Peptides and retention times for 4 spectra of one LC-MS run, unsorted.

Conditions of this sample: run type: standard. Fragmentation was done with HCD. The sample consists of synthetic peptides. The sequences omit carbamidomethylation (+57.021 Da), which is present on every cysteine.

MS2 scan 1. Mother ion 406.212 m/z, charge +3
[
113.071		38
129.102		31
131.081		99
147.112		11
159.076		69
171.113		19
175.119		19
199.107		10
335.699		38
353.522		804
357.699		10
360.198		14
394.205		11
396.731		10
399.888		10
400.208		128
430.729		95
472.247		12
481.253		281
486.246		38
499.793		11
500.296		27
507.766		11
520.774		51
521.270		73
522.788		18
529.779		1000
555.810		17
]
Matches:
1. GTPTARCLGQR [confident]
Matched peaks: 131.081 = a2 | 159.076 = b2 | 171.113 = int. LG | 175.119 = y1 | 199.107 = int. TP | 353.522 = y9³⁺ | 360.198 = y3 | 400.208 = prec-H2O³⁺ | 430.729 = y7²⁺ | 472.247 = y8-H2O²⁺ | 481.253 = y8²⁺ | 520.774 = y9-H2O²⁺ | 521.270 = y9-NH3²⁺ | 529.779 = y9²⁺
Elution time: 16.4 minutes

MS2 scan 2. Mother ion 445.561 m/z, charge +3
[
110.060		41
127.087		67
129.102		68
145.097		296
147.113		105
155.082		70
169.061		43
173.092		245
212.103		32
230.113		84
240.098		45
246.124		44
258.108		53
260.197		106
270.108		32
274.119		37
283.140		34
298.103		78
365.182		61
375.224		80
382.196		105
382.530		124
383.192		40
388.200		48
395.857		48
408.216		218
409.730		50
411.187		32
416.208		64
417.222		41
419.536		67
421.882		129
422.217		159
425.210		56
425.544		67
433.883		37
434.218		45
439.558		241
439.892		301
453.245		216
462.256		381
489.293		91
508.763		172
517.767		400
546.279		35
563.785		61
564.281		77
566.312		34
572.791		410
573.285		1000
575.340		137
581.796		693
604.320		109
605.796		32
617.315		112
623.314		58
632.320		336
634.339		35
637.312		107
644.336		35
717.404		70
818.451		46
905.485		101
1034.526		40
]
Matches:
1. ATQESTLDRWK [confident]
Matched peaks: 129.102 = y1-H2O | 145.097 = a2 | 147.113 = y1 | 155.082 = b2-H2O | 173.092 = b2 | 212.103 = int. TQ-H2O | 230.113 = int. TQ | 240.098 = int. QE-H2O | 258.108 = int. QE | 283.140 = b3-H2O | 388.200 = y9³⁺ | 409.730 = y6²⁺ | 421.882 = y10³⁺ | 422.217 = y10³⁺ 13C | 439.558 = prec-H2O³⁺ | 439.892 = prec-H2O³⁺ 13C | 453.245 = y7²⁺ | 489.293 = y3 | 508.763 = y8-H2O²⁺ | 517.767 = y8²⁺ | 572.791 = y9-H2O²⁺ | 573.285 = y9-NH3²⁺ | 581.796 = y9²⁺ | 604.320 = y4 | 623.314 = y10-H2O²⁺ | 632.320 = y10²⁺ | 717.404 = y5 | 818.451 = y6 | 905.485 = y7 | 1034.526 = y8
Elution time: 25.7 minutes

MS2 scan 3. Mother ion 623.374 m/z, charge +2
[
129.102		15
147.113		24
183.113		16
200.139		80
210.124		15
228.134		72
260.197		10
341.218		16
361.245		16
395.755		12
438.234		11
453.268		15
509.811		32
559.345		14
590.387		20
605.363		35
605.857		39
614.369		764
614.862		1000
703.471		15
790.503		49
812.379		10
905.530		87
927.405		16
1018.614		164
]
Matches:
1. QVIDSLTKTLK [confident]
Matched peaks: 129.102 = y1-H2O | 147.113 = y1 | 200.139 = a2 | 210.124 = b2-H2O | 228.134 = b2 | 260.197 = y2 | 341.218 = b3 | 361.245 = y3 | 395.755 = y7²⁺ | 438.234 = b4-H2O | 453.268 = y8²⁺ | 509.811 = y9²⁺ | 559.345 = y10²⁺ | 590.387 = y5 | 614.369 = prec-H2O²⁺ | 614.862 = prec-NH3²⁺ | 703.471 = y6 | 790.503 = y7 | 905.530 = y8 | 1018.614 = y9
Elution time: 34.9 minutes

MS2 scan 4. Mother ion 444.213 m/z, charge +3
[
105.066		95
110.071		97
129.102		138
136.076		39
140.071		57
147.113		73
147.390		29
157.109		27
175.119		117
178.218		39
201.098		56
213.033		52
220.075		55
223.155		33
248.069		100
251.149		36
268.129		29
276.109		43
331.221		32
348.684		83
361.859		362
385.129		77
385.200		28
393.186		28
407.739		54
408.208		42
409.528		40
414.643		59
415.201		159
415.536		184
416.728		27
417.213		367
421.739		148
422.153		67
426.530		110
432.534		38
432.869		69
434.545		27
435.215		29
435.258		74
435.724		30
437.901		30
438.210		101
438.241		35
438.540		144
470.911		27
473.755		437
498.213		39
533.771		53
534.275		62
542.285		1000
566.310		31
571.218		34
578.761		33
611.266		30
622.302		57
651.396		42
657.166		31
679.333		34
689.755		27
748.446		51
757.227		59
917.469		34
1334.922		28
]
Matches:
1. SCHLHSFMRR [confident]
Matched peaks: 110.071 = Imm-H | 157.109 = y1-H2O | 175.119 = y1 | 220.075 = a2 | 223.155 = int. HL-CO | 248.069 = b2 | 251.149 = int. HL | 331.221 = y2 | 348.684 = y5²⁺ | 361.859 = y8³⁺ | 385.129 = b3 | 408.208 = y6-H2O²⁺ | 415.201 = y9³⁺ | 415.536 = y9³⁺ 13C | 417.213 = y6²⁺ | 435.215 = int. FMR | 438.210 = prec-H2O³⁺ | 438.540 = prec-NH3³⁺ | 473.755 = y7²⁺ | 498.213 = b4 | 533.771 = y8-NH3²⁺ | 534.275 = y8-NH3²⁺ 13C | 542.285 = y8²⁺ | 578.761 = b9²⁺ | 622.302 = y9²⁺ | 679.333 = y5-NH3
Elution time: 17.0 minutes